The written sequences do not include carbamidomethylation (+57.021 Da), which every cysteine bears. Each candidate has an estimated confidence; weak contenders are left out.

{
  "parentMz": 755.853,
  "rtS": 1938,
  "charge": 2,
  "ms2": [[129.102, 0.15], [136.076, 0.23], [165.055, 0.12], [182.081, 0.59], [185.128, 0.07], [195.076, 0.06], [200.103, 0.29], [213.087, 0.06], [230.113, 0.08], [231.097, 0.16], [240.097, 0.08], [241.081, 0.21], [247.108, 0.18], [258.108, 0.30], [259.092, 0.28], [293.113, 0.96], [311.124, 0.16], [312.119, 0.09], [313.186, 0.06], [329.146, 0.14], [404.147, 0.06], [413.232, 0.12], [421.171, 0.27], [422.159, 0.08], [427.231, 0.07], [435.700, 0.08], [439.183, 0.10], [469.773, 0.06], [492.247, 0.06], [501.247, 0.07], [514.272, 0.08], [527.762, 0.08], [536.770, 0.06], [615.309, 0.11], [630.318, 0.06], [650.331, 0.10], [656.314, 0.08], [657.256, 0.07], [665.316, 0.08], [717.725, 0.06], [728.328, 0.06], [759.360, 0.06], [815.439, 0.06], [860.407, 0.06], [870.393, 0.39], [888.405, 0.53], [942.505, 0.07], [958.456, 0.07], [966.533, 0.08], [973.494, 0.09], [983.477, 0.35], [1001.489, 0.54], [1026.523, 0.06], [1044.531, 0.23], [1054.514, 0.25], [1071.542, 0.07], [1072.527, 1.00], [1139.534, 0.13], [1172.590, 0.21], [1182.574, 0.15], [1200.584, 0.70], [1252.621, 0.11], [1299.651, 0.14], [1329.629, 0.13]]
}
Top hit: EEISRSGELAQEY
Confidence in the match: secure, 99%
Modifications: none
Theoretical neutral mass: 1509.6947 Da
Cleavages seen: 9 of 12
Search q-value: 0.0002
Protein match: Structural maintenance of chromosomes protein 1A (SMC1A, Q14683)
Protein's organism: Homo sapiens
Order not fixed by the main ion series: S4-R5, S6-G7
Assignments: 136.076 imm. Y, 182.081 y1, 185.128 internal LA, 200.103 internal AQ, 230.113 internal QE-CO, 231.097 a2, 240.097 internal QE-H2O, 241.081 b2-H2O, 258.108 internal QE, 259.092 b2, 293.113 y2-H2O, 311.124 y2, 313.186 internal LAQ, 329.146 internal AQE, 421.171 y3-H2O, 422.159 y3-NH3, 435.700 b8-H2O^2, 439.183 y3, 492.247 b9-H2O^2, 501.247 b9^2, 527.762 b10-H2O^2, 536.770 b10^2, 615.309 b5, 656.314 b12-H2O^2, 665.316 b12^2, 759.360 b7, 860.407 a8, 870.393 b8-H2O, 888.405 b8, 973.494 a9, 983.477 b9-H2O, 1001.489 b9, 1044.531 a10, 1054.514 b10-H2O, 1072.527 b10, 1139.534 y10, 1172.590 a11, 1182.574 b11-H2O, 1200.584 b11, 1252.621 y11, 1329.629 b12

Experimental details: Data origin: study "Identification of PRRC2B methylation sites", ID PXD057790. This one is from Homo sapiens. The protease here was chymotrypsin. Run on Q Exactive, fragmented with HCD.